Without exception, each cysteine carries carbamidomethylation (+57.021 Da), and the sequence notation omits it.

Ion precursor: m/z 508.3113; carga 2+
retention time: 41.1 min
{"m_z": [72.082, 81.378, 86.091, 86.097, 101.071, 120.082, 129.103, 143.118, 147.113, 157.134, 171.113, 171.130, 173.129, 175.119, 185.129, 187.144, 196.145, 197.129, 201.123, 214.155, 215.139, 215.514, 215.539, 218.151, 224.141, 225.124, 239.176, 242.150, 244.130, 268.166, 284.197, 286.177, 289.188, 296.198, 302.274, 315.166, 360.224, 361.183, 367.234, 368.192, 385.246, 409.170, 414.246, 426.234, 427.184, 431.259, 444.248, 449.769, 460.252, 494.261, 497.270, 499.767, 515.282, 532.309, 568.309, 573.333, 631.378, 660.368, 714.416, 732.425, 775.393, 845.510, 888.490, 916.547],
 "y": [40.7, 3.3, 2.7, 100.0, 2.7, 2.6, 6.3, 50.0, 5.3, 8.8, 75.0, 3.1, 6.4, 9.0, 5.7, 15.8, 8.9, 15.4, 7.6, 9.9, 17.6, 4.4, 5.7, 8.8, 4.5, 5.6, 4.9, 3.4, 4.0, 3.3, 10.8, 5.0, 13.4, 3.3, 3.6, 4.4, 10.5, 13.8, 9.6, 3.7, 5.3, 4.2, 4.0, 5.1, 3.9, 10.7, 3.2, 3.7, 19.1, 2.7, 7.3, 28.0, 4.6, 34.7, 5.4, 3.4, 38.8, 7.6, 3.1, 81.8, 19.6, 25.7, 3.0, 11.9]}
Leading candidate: VAITVTAAAAK
Posterior probability: 99%
Could also be: nothing close
Molecular formula: C45H82N12O14
Backbone bonds with an ion: 10 of 10
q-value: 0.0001
Protein: Voltage dependent anion channel (VDAC, D8LG27)
Position in protein: 296-306
Precursor neutral mass: 1014.608 Da
Assigned peaks: {"72.082": "immonium V", "86.097": "immonium L/I", "129.103": "y1-H2O+", "143.118": "a2+", "147.113": "y1+", "157.134": "int(AI-CO)", "171.113": "b2+", "185.129": "int(AI)", "187.144": "int(IT-CO)", "197.129": "int(IT-H2O)", "201.123": "y2-NH3+", "215.139": "int(IT)", "218.151": "y2+", "244.130": "int(TAA)", "268.166": "int(AIT-H2O)", "284.197": "b3+", "286.177": "int(AIT)", "289.188": "y3+", "315.166": "int(TAAA)", "360.224": "y4+", "367.234": "b4-H2O+", "385.246": "b4+", "431.259": "y5+", "449.769": "y10-H2O++", "515.282": "y6-NH3+", "532.309": "y6+", "631.378": "y7+", "714.416": "y8-H2O+", "732.425": "y8+", "845.510": "y9+", "916.547": "y10+"}

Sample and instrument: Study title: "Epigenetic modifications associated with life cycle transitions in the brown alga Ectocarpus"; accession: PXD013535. Sampled organism(s): Ectocarpus siliculosus. Sample conditions: strain: Ec32; material: histones from isolated nuclei; extract: acid-extracted histones, SDS-PAGE gel band, protease digest. The enzyme used for digestion was trypsin. For these measurements the instrument was Q Exactive HF-X and fragmentation was done by HCD.